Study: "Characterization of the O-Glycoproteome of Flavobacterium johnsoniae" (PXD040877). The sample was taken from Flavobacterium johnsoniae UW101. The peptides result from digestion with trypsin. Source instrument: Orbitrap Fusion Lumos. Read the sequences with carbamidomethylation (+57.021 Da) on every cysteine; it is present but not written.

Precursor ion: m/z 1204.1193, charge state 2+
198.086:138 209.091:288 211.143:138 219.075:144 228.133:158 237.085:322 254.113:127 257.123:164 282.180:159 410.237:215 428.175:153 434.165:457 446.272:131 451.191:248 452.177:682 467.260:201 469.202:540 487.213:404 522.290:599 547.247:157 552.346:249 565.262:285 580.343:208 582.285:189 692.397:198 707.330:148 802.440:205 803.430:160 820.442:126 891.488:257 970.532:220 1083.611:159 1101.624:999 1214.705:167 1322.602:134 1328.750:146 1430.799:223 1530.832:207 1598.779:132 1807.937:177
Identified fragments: 522.290: y4, 692.397: y6, 820.442: y7, 891.488: y8, 1101.624: y10, 1214.705: y11, 1328.750: y12, 1530.832: y14, 1807.937: y16, 487.213: b4, 802.440: y7-H2O, 803.430: y7-NH3, 1083.611: y10-H2O, 254.113: b2-H2O, 469.202: b4-H2O, 582.285: b5-H2O, 211.143: int LP, 228.133: int IN, 257.123: int AQG, 282.180: int PLA, 410.237: int PLAQ, 446.272: int GIKF, 467.260: int PLAQG, 580.343: int PLAQGI
Sequence: [Acetyl]-QTNTINYTTNLPLAQGIKFDL (fairly confident)
Modified residues: acetylation on the N-terminus
Elemental formula: C108H171N27O35
Precursor error: -7.9 ppm
Matched intensity: 60%
Backbone bonds with an ion: 10 of 20
From protein: aldehyde dehydrogenase (NAD(+)) (Fjoh_1225, A5FKL2)
Protein positions: 497-517
Species: Flavobacterium johnsoniae
Order taken from the database: Q1-T4, N6-Y7, P12-L13, G16-I17, K18-L21